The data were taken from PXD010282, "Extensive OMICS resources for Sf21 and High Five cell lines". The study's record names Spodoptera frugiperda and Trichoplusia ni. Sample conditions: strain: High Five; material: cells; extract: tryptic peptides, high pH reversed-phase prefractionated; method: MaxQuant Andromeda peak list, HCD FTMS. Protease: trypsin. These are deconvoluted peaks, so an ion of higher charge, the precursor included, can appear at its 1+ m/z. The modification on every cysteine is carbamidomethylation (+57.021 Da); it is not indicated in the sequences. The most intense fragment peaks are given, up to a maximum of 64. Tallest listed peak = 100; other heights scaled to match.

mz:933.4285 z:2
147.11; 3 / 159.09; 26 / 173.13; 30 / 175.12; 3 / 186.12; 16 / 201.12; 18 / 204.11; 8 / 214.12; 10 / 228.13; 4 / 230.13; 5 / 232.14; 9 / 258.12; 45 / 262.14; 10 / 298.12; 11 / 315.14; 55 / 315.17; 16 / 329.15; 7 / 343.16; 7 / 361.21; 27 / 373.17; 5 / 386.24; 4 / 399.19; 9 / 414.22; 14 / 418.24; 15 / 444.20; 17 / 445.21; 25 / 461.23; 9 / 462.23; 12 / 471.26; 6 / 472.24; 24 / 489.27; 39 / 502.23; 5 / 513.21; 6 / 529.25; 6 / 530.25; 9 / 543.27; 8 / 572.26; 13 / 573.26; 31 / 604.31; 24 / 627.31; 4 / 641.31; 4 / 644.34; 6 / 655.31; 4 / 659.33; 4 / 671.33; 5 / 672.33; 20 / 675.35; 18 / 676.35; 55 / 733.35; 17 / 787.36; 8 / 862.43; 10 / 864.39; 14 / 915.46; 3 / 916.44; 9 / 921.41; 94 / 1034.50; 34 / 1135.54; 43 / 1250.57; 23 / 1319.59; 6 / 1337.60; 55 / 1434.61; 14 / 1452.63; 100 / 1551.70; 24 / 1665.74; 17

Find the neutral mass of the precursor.
It is 1864.842 Da, since (m/z − 1.00728) × 2 gives that value.

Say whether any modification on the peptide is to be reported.
Nope.

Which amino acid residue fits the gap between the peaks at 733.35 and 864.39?
The gap is 131.04, which matches methionine (M), residue mass 131.04.

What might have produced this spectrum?
- SINVDSDTLGMEGESVGR [near certain, 99%]

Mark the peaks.
| m/z | ion |
|---|---|
| 175.12 | y1 |
| 232.14 | y2 |
| 418.24 | y4 |
| 604.31 | y6 |
| 733.35 | y7 |
| 864.39 | y8 |
| 921.41 | y9 |
| 1034.50 | y10 |
| 1135.54 | y11 |
| 1250.57 | y12 |
| 1337.60 | y13 |
| 1452.63 | y14 |
| 1551.70 | y15 |
| 1665.74 | y16 |
| 201.12 | b2 |
| 315.17 | b3 |
| 1319.59 | b13 |
| 1434.61 | y14-H2O |
| 173.13 | a2 |
| 186.12 | NV-CO internal |
| 214.12 | NV internal |
| 228.13 | IN internal |
| 329.15 | NVD internal |

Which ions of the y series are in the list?
y1, y2, y4, y6, y7, y8, y9, y10, y11, y12, y13, y14, y15 and y16.